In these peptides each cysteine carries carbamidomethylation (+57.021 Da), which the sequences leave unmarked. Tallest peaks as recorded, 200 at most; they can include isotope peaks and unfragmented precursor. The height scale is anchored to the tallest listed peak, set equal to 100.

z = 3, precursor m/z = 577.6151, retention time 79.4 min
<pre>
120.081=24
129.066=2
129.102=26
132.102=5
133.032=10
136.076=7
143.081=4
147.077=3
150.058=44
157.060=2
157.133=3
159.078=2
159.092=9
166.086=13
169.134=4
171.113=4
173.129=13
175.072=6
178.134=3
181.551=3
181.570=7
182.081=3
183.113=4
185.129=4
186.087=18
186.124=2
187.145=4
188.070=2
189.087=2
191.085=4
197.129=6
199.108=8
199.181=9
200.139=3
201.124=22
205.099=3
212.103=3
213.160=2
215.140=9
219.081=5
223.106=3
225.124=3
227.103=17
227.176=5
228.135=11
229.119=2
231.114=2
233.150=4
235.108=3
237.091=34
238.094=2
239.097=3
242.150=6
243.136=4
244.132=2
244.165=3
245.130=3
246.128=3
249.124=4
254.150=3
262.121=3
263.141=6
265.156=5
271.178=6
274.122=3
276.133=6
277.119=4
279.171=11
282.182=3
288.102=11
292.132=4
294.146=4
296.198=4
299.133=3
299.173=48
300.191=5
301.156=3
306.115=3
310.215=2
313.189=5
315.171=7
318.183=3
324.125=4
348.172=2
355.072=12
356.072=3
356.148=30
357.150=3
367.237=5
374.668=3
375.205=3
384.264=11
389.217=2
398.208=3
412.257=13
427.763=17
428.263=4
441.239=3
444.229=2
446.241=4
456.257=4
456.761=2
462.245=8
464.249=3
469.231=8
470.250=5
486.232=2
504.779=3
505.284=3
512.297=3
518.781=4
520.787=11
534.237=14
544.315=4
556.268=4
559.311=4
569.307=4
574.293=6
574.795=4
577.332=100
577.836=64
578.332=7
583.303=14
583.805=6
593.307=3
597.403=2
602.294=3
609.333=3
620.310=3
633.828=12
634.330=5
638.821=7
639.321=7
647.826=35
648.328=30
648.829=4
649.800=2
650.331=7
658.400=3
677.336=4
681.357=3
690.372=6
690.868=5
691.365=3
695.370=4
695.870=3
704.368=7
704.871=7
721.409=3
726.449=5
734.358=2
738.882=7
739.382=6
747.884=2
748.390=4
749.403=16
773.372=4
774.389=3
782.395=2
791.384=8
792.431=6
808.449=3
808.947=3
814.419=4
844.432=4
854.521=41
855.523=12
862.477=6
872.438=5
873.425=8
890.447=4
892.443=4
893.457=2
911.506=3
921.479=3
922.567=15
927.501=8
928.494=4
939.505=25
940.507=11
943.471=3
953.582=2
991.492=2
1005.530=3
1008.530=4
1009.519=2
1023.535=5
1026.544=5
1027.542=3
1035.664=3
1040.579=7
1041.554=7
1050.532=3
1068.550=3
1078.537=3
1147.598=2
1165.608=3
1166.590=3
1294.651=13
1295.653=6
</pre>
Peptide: KGETKTFFPEEISSM
Conf.: near certain, 99%
Modified residues: none; Calculated monoisotopic mass: 1729.8233 Da; Precursor error: +0.1 ppm; Explained intensity: 28%; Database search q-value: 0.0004; Source protein: Heat shock-related 70 kDa protein 2 (HSPA2, P54652); Location: 109-123; Taxon: Homo sapiens; Residues the ladder does not order: K1-G2, T4-K5, T6-F7
Peak labels: imm. F at 120.081; y1+ at 150.058; b2+ at 186.124; y2-H2O+ at 219.081; y2+ at 237.091; y2+ 13C at 238.094; y3-H2O+ at 306.115; b3+ at 315.171; y3+ at 324.125; internal-PEE at 356.148; internal-PEE 13C at 357.150; b4-H2O+ at 398.208; internal-PEEI at 469.231; b8++ at 470.250; b9++ at 518.781; b5+ at 544.315; internal-PEEIS at 556.268; b10-H2O++ at 574.293; b10-H2O++ 13C at 574.795; b10++ at 583.303; b10++ 13C at 583.805; b11-H2O++ at 638.821; b11-H2O++ 13C at 639.321; b11++ at 647.826; b11++ 13C at 648.328; b11++ 13C2 at 648.829; y11-NH3++ at 649.800; b12-H2O++ at 695.370; b12-H2O++ 13C at 695.870; b12++ at 704.368; b12++ 13C at 704.871; b13-H2O++ at 738.882; b13-H2O++ 13C at 739.382; b13++ at 747.884; b13++ 13C at 748.390; y13++ at 773.372; b14-H2O++ at 782.395; b7+ at 792.431; a8+ at 911.506; b8-H2O+ at 921.479; b8+ at 939.505; b8+ 13C at 940.507; b10-H2O+ at 1147.598; b10+ at 1165.608; b11+ at 1294.651; b11+ 13C at 1295.653

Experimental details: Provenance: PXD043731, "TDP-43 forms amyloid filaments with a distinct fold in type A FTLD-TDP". The biological source of the sample is Homo sapiens. Digest: chymotrypsin. Fragment spectra were generated by HCD and measured on Orbitrap Eclipse.